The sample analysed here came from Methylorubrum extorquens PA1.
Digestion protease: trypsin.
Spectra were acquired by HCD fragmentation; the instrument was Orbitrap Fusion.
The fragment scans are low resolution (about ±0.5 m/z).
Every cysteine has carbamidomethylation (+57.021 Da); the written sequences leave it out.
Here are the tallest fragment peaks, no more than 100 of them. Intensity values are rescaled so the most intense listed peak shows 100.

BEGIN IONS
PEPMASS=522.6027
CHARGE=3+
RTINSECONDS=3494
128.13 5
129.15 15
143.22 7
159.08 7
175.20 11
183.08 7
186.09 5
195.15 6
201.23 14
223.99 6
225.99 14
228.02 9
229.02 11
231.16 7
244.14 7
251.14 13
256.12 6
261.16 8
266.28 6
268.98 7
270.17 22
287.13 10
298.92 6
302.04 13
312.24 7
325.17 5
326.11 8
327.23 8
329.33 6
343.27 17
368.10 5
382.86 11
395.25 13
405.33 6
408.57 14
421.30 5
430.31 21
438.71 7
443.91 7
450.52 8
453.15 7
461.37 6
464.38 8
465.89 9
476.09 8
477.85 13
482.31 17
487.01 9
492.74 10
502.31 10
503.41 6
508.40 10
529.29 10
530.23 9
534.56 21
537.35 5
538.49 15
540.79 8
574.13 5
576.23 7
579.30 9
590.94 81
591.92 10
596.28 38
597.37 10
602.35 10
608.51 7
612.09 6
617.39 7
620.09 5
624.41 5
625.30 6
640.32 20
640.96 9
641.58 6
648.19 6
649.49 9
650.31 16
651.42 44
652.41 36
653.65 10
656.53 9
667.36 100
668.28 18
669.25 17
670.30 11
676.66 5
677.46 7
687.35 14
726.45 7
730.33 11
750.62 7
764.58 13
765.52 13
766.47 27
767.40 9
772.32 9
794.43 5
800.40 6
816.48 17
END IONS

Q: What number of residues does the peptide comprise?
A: The peptide has 15 residues.

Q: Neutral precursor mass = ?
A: From (m/z − 1.00728) × 3 we get 1564.786 Da.

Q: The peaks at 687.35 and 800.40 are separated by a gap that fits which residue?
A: A residue mass of 113.08, that of leucine or isoleucine (L/I), matches the observed gap of 113.05.

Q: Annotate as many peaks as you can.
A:
y1 +R 175.20
y3 +YG 395.25
y4 +S 482.31
y5 +N 596.28
y6 +A 667.36
y7 +V 766.47
b2 +GT 159.08
b7 687.35
b8 +L 800.40
b9(2+) +V 450.52
y5-17 579.30
y6-17 650.31
y5+i 597.37
y6+i 668.28
y7+i 767.40

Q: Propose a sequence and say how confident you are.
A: GTTEAINLVANSYGR (almost certain, 99%)

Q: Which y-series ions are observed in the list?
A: y1, y3, y4, y5, y6 and y7.

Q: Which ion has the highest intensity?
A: At m/z 667.36 the ion is y6, which denotes the last 6 residues (ANSYGR), charge 1+.